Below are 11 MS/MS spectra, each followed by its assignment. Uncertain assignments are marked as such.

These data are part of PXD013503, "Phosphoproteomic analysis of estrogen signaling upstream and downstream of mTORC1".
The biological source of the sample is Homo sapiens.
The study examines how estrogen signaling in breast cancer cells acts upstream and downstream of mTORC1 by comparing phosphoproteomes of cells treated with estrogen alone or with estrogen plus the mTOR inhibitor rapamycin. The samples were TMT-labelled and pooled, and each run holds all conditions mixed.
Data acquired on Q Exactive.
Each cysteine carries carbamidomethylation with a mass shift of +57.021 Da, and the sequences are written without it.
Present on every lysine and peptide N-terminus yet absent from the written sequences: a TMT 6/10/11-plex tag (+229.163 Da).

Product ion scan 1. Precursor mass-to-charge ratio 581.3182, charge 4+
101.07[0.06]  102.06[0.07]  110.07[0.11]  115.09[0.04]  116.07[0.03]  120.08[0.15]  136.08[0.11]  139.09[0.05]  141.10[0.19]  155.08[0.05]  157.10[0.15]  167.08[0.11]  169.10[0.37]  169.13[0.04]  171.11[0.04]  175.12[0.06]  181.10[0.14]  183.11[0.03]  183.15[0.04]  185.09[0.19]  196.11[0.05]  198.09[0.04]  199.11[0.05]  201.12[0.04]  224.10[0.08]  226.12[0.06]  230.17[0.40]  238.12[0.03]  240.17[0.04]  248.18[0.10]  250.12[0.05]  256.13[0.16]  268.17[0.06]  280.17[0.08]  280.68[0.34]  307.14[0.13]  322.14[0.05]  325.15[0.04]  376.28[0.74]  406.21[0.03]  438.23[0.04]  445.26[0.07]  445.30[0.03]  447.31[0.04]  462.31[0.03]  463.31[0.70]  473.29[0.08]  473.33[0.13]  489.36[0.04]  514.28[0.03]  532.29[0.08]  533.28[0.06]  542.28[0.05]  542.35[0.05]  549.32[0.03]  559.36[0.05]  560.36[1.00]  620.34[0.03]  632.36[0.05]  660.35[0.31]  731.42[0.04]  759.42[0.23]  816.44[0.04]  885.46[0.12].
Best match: no confident match

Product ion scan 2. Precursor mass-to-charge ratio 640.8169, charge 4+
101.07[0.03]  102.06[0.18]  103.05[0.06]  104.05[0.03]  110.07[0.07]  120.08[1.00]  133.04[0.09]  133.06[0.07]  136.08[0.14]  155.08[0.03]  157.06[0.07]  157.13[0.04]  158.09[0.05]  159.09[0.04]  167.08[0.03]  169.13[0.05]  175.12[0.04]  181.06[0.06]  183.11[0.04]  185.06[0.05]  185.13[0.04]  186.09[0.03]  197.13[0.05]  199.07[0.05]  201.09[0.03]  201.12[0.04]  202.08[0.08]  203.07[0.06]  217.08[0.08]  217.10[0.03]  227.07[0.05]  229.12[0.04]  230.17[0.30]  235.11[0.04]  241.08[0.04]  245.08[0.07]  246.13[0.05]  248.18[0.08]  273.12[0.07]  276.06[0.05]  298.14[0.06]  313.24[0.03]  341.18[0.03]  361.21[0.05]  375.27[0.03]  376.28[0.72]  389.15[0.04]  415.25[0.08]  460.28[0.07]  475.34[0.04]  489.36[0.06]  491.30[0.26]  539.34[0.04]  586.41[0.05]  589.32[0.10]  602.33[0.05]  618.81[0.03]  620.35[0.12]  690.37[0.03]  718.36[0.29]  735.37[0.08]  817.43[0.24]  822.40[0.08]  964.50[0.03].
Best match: MVEEVFSNAIDCLSDEDK picked at isotope +1 (0.99)
Matched intensity: 76%
Explained peaks: 102.06: E immonium, 104.05: M immonium, 120.08: F immonium, 133.04: C(cam) immonium, 157.13: internal-AI-CO, 158.09: internal-NA-CO, 183.11: internal-LS-H2O, 185.06: internal-SD-H2O, 185.13: internal-AI, 186.09: internal-NA, 201.12: internal-LS, 202.08: internal-SN, 203.07: internal-SD, 217.08: internal-DE-CO, 217.10: internal-FS-H2O, 227.07: internal-DE-H2O, 229.12: internal-VE, 230.17: cleaved tag, 235.11: internal-FS, 245.08: internal-DE, 273.12: internal-SNA, 276.06: internal-DC, 361.21: b1+, 376.28: y1+, 389.15: internal-IDC, 460.28: b2+, 491.30: y2+, 589.32: b3+, 602.33: y3-H2O+, 620.35: y3+, 690.37: a4+, 718.36: b4+, 735.37: y4+, 817.43: b5+, 822.40: y5+, 964.50: b6+

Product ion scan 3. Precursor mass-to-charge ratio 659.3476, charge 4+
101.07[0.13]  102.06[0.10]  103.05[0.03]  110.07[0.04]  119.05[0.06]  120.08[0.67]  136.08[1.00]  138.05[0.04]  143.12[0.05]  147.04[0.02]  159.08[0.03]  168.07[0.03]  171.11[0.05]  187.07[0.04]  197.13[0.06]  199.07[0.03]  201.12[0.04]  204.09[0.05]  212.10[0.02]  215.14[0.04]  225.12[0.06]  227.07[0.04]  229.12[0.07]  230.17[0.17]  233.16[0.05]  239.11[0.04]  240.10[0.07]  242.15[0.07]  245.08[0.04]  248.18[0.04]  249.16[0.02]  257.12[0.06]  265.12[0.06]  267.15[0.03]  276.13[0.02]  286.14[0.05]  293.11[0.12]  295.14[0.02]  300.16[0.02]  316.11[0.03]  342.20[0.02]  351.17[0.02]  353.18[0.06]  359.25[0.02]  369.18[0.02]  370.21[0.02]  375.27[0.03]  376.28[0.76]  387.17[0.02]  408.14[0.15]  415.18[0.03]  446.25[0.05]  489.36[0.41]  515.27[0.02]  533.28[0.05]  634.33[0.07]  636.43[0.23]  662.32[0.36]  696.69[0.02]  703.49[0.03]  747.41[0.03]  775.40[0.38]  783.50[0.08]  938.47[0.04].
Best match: TDSEIYEDAVELQQFFIK picked at isotope +1 (0.90)
Matched intensity: 86%
Explained peaks: 101.07: Q immonium, 102.06: E immonium, 120.08: F immonium, 136.08: Y immonium, 143.12: internal-AV-CO, 159.08: internal-DA-CO, 171.11: internal-AV, 187.07: internal-DA, 201.12: internal-VE-CO, 227.07: internal-ED-H2O, 229.12: internal-VE, 230.17: cleaved tag, 242.15: internal-LQ, 245.08: internal-ED, 257.12: internal-QQ, 265.12: internal-YE-CO, 267.15: internal-FF-CO, 276.13: internal-QF, 286.14: internal-DAV, 293.11: internal-YE, 295.14: internal-FF, 300.16: internal-AVE, 316.11: internal-EDA, 342.20: internal-VEL, 359.25: y1-NH3+, 370.21: internal-LQQ, 376.28: y1+, 408.14: internal-YED, 415.18: internal-EDAV, 446.25: b2+, 489.36: y2+, 515.27: b3-H2O+, 533.28: b3+, 634.33: a4+, 636.43: y3+, 662.32: b4+, 747.41: a5+, 775.40: b5+, 783.50: y4+, 938.47: b6+

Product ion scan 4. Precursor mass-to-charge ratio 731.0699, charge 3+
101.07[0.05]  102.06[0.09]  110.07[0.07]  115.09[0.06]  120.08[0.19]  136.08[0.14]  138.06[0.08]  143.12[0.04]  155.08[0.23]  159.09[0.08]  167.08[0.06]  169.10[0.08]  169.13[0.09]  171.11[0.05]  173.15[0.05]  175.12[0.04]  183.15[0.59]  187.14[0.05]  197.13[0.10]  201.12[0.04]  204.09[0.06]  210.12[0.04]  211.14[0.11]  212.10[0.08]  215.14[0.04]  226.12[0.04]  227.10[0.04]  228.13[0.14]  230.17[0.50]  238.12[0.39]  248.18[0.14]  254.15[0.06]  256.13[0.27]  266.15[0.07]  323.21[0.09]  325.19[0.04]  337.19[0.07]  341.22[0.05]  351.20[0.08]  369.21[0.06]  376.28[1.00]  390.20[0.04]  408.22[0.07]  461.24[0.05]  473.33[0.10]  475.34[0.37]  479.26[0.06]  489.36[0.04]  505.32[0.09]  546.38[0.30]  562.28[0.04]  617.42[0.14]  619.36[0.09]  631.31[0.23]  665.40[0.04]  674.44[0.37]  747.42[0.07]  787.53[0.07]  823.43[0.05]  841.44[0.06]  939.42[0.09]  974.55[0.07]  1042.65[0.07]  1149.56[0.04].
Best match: CATS[+79.9663]PLPIPGTLGAAVK (0.98)
Precursor mass error: -0.5 ppm | Matched intensity: 50%
Explained peaks: 230.17: cleaved tag, 238.12: internal-PGT-H2O, 256.13: internal-PGT, 369.21: internal-IPGT, 376.28: y1+, 390.20: b1+, 461.24: b2+, 475.34: y2+, 546.38: y3+, 562.28: b3+, 617.42: y4+, 631.31: b4-H3PO4+, 674.44: y5+, 787.53: y6+, 841.44: b6-H3PO4+, 939.42: b6+, 1042.65: y9+, 1149.56: b8+

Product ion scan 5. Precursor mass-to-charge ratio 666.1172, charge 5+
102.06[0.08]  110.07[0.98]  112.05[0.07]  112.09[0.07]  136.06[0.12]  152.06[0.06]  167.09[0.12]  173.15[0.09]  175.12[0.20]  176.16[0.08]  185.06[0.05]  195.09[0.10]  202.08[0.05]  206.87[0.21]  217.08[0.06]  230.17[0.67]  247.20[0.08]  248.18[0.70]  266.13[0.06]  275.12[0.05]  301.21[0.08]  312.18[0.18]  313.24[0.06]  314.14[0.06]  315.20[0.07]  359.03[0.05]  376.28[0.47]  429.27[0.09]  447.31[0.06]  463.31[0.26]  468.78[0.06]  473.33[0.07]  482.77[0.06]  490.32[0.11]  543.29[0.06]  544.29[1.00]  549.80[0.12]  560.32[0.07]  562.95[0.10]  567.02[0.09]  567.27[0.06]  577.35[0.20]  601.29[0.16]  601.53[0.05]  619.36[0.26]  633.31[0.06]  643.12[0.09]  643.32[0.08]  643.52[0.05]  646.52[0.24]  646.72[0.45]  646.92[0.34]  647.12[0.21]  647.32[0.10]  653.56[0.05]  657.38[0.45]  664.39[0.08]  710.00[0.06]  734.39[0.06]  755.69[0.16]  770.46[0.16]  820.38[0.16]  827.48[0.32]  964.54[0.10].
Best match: AQDIIGHHQS[+79.9663]EDRETSDRAHDENK (0.45) or AQDIIGHHQSEDRETS[+79.9663]DRAHDENK (0.40) or AQDIIGHHQSEDRET[+79.9663]SDRAHDENK (0.15)
Localization is not certain.
Explained peaks (top candidate): 102.06: E immonium, 110.07: H immonium, 112.09: R-NH3 immonium, 167.09: internal-GH-CO, 195.09: internal-GH, 230.17: cleaved tag, 266.13: internal-HQ, 275.12: internal-HH, 301.21: b1+, 376.28: y1+, 429.27: b2+, 482.77: b7++, 490.32: y2+, 544.29: b3+, 549.80: y7++, 562.95: y12+++, 601.29: y13+++, 619.36: y3+, 646.52: precursor-H3PO4^5, 646.72: precursor-H3PO4^5 M+1, 646.92: precursor-H3PO4^5 M+2, 647.12: precursor-H3PO4^5 M+3, 657.38: b4+, 734.39: y4+, 770.46: b5+, 827.48: b6+, 964.54: b7+

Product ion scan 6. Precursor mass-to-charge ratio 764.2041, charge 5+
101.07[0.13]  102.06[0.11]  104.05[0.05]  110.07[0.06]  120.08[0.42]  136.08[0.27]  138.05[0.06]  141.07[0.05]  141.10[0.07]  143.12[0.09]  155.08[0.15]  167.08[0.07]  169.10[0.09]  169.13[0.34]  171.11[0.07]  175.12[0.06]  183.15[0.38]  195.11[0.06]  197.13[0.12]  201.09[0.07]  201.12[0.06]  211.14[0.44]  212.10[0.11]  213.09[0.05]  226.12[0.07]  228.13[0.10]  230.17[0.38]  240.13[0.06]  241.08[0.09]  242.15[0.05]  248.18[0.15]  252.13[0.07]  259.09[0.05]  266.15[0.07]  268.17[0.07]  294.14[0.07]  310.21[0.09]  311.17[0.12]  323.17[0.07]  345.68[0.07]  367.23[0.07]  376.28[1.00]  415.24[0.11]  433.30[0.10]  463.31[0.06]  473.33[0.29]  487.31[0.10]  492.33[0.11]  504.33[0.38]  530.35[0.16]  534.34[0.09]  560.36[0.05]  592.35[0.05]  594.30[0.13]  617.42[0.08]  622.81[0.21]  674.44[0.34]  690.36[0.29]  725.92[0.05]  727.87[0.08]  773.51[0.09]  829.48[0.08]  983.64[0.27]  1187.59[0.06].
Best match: unassigned

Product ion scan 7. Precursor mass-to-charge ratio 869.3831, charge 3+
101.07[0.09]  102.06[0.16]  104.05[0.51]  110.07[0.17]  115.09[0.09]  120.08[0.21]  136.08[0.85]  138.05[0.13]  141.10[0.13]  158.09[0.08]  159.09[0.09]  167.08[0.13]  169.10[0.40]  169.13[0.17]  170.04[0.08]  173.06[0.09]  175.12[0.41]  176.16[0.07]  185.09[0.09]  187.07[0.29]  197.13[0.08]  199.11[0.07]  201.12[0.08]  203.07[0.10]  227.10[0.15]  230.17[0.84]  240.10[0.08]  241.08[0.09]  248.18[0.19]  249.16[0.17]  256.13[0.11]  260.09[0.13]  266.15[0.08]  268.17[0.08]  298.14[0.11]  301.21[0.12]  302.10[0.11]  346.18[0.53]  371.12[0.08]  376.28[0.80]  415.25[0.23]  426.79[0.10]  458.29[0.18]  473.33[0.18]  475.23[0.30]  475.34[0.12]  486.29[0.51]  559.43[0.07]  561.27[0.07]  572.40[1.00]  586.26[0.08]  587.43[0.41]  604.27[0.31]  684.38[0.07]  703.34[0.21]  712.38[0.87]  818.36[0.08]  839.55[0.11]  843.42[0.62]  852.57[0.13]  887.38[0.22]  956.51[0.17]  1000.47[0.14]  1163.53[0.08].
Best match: not identified

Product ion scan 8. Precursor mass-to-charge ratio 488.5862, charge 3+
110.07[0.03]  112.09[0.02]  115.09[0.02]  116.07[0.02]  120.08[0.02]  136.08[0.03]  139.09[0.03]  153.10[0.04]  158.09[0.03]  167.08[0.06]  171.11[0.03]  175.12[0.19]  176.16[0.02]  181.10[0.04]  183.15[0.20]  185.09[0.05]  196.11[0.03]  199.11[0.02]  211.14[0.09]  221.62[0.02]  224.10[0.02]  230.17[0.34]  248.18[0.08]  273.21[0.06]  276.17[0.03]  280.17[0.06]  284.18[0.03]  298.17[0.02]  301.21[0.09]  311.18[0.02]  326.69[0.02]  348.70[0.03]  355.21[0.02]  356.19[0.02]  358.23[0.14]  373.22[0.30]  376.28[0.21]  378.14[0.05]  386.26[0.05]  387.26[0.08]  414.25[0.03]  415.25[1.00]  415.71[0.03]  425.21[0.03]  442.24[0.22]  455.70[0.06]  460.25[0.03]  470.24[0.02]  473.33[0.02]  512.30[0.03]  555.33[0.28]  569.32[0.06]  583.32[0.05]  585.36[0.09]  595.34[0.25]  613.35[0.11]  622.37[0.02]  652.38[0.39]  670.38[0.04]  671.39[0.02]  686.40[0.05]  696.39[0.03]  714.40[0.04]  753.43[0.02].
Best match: AGGPTTPLS[+79.9663]PTR (0.99)
Precursor mass error: -1.1 ppm | Matched intensity: 77%
Explained peaks: 112.09: R-NH3 immonium, 158.09: y1-NH3+, 171.11: internal-PT-CO, 175.12: y1+, 181.10: internal-PT-H2O, 183.15: internal-PL-CO, 199.11: internal-PT, 211.14: internal-PL, 221.62: y4-H3PO4++, 230.17: cleaved tag, 273.21: a1+, 276.17: y2+, 301.21: b1+, 326.69: y6-H3PO4++, 355.21: y3-H2O+, 356.19: y3-NH3+, 358.23: b2+, 373.22: y3+, 378.14: internal-PLS[+79.9663], 387.26: a3+, 415.25: b3+, 442.24: y4-H3PO4+, 512.30: b4+, 555.33: y5-H3PO4+, 585.36: a5+, 595.34: b5-H2O+, 613.35: b5+, 652.38: y6-H3PO4+, 686.40: a6+, 696.39: b6-H2O+, 714.40: b6+, 753.43: y7-H3PO4+

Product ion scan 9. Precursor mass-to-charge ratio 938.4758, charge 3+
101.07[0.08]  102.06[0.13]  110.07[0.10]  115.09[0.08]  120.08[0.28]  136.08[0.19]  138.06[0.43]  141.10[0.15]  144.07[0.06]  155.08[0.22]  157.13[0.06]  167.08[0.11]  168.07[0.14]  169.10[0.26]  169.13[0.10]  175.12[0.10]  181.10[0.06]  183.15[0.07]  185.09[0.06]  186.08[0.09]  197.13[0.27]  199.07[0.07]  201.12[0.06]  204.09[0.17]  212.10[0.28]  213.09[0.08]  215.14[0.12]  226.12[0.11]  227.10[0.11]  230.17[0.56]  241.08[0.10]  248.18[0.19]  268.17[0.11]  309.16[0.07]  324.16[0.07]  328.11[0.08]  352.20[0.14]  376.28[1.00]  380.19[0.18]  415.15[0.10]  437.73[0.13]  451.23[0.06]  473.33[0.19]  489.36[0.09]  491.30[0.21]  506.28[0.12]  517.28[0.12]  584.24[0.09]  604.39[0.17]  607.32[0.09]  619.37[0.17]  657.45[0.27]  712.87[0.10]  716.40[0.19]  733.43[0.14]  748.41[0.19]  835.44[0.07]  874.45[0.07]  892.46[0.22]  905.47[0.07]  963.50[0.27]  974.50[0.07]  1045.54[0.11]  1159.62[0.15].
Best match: no confident match

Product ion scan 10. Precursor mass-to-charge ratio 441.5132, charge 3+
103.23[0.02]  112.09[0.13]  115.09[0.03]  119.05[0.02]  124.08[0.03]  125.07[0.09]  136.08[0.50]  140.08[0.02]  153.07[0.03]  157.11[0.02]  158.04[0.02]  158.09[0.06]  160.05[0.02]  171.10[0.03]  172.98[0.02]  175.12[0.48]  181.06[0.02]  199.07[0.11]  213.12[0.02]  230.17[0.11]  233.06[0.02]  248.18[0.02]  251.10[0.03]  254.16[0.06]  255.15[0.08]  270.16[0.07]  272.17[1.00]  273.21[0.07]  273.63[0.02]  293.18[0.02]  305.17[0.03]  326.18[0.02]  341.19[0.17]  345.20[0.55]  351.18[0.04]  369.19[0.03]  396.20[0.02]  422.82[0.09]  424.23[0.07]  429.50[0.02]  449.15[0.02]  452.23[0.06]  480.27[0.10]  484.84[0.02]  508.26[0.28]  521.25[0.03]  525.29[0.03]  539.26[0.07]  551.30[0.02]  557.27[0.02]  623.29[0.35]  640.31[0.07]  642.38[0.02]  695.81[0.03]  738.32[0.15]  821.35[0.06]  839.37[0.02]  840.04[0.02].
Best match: SSES[+79.9663]SS[+79.9663]PPR (0.45) or SS[+79.9663]ESSS[+79.9663]PPR (0.15) or S[+79.9663]SESSS[+79.9663]PPR (0.10) or SSES[+79.9663]S[+79.9663]SPPR (0.10) or something unlisted (0.20)
Localization is not certain.
Explained peaks (top candidate): 112.09: R-NH3 immonium, 157.11: y1-H2O+, 158.09: y1-NH3+, 175.12: y1+, 230.17: cleaved tag, 254.16: y2-H2O+, 255.15: y2-NH3+, 272.17: y2+, 525.29: y5-H3PO4+, 821.35: y7-H3PO4+

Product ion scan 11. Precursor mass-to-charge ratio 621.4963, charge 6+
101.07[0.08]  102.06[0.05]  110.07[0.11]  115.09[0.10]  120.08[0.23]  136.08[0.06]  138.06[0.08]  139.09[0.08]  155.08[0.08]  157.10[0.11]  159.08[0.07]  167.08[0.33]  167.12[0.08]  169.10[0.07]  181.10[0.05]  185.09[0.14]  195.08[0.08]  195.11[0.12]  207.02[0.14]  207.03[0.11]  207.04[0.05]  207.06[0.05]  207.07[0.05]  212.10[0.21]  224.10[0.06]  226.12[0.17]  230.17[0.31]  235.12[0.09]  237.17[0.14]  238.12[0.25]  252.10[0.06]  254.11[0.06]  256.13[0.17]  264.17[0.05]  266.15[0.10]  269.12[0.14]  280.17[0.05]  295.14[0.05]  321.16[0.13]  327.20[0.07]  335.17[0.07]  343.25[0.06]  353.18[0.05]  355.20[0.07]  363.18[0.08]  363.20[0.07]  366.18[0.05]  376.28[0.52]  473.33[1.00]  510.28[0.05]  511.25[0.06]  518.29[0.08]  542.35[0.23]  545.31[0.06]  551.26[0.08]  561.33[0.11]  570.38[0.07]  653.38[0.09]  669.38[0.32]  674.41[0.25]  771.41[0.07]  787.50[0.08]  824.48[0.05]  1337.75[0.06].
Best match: not identified